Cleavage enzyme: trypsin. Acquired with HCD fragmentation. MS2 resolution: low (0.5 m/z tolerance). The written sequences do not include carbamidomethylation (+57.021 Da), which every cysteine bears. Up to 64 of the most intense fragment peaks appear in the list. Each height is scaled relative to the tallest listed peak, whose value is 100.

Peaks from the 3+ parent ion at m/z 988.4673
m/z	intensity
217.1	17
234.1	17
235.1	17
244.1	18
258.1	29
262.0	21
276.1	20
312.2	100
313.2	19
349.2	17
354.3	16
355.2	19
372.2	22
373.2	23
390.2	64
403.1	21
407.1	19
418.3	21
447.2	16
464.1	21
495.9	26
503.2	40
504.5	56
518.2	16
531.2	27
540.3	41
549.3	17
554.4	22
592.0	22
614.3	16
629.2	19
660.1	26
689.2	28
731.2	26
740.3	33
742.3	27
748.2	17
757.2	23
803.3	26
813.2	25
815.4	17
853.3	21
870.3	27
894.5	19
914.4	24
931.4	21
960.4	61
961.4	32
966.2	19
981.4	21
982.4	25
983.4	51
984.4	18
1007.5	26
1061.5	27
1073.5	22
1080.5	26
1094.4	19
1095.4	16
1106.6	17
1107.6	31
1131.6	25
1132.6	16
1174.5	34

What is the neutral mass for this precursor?
2962.380 Da, calculated as (m/z − 1.00728) × 3.

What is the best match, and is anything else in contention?
QEFSHQLINFSEGEVSAEQNWLNEK 0.99

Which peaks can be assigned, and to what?
b2 or y2-18: 258.1
y2: 276.1
y3: 390.2
a4: 464.1
y4: 503.2
b9^2+: 549.3
b5: 629.2
y5: 689.2
b12^2+: 731.2
b6: 757.2
y6: 803.3
b7-17: 853.3
b7: 870.3
y7-17: 914.4
y7: 931.4
b8: 983.4
b8 isotope: 984.4
b9-17: 1080.5
y9: 1131.6
y9 isotope: 1132.6

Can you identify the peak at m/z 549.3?
It is b9^2+ at m/z 549.3: the first 9 residues (QEFSHQLIN), charge 2+.